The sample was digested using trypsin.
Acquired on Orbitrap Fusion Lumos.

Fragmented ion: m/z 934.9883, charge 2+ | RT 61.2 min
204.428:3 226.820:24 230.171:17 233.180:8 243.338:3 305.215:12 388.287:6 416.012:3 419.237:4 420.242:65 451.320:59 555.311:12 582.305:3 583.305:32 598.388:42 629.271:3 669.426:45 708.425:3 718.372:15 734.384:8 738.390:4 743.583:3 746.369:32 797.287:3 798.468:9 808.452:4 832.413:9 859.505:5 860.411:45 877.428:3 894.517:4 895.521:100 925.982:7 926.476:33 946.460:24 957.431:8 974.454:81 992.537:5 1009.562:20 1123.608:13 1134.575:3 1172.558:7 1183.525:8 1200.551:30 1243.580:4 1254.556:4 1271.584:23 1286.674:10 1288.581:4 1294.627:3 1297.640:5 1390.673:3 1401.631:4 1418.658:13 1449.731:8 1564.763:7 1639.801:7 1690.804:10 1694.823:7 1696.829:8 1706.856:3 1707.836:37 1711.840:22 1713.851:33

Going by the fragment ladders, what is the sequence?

At charge 2+, a precursor m/z of 934.9883 gives a neutral mass of 1867.962 Da.

Reading from the C-terminal end, the y series starts at water plus a proton (19.018):
y1 451.320: +432.302 = K(+304.21)
y2 598.388: +147.068 = F
y3 669.426: +71.038 = A
y4 798.468: +129.042 = E
y5 895.521: +97.053 = P
y6 1009.562: +114.041 = N
y7 1123.608: +114.046 = N
y8 1286.674: +163.066 = Y
y9 1449.731: +163.057 = Y
Spacing between the final y ion and MH+: 419.24 = D with the terminal +304.21

The b series is read from the N-terminus and starts from a proton (1.007):
b1 420.242: +419.235 = D with the terminal +304.21
b2 583.305: +163.063 = Y
b3 746.369: +163.064 = Y
b4 860.411: +114.042 = N
b5 974.454: +114.043 = N
b7 1200.551: +226.097 = tentatively E + P, order unknown
b8 1271.584: +71.033 = A
b9 1418.658: +147.074 = F
Last b ion to whole peptide (MH+, less water): 432.30 = K(+304.21)

The peptide that matches is [+304.2071]-DYYNNPEAFK[+304.2071], with a calculated mass of 1867.960 Da.

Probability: 99%
Peak labels: {"451.32": "y1", "598.39": "y2", "669.43": "y3", "798.47": "y4", "895.52": "y5", "1009.56": "y6", "1123.61": "y7", "1286.67": "y8", "1449.73": "y9", "420.24": "b1", "583.31": "b2", "746.37": "b3", "860.41": "b4", "974.45": "b5", "1200.55": "b7", "1271.58": "b8", "1418.66": "b9", "992.54": "y6-NH3", "957.43": "b5-NH3", "1183.53": "b7-NH3", "1254.56": "b8-NH3", "1401.63": "b9-NH3", "555.31": "a2", "718.37": "a3", "832.41": "a4", "946.46": "a5", "1172.56": "a7", "925.98": "p-H2O^2", "926.48": "p-NH3^2", "305.22": "whole tag"}